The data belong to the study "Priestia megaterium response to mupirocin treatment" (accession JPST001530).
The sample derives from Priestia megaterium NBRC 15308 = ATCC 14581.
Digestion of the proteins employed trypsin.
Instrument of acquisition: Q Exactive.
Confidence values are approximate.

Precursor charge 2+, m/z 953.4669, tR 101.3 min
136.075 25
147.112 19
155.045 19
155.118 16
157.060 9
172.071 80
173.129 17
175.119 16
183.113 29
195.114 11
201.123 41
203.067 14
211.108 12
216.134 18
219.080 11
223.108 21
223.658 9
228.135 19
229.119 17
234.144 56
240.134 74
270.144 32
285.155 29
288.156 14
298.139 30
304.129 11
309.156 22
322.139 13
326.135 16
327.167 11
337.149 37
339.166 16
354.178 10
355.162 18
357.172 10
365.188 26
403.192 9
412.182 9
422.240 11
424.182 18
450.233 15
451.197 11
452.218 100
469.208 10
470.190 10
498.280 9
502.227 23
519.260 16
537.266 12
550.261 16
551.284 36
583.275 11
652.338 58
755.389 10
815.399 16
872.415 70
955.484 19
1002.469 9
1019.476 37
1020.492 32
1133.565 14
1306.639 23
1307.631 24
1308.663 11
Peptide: GNIDSISSLFGYTVSMSK (prob. 0.98)
PTMs: none
Error: +0.1 ppm
Bond coverage: 12 of 17
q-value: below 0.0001
Protein's organism: Priestia megaterium
Fragment ions:
mz,ion
452.22,y(4)
172.07,b(2)
872.42,y(8)
652.34,y(6)
234.14,y(2)
201.12,internal SI
1019.48,y(9)
551.28,y(5)
270.14,internal SIS-H2O
183.11,internal SI-H2O
285.16,b(3)
365.19,y(3)
136.08,imm. Y
1306.64,y(12)
147.11,y(1)
228.14,internal NI
155.05,b(2)-NH3
216.13,y(2)-H2O
173.13,internal SI-CO
229.12,internal ID
815.40,y(7)
288.16,internal SIS
203.07,internal DS
322.14,internal GYT
304.13,internal GYT-H2O
583.28,b(6)-NH3
219.08,internal SM
470.19,b(5)-NH3
469.21,b(5)-H2O
1002.47,y(9)-NH3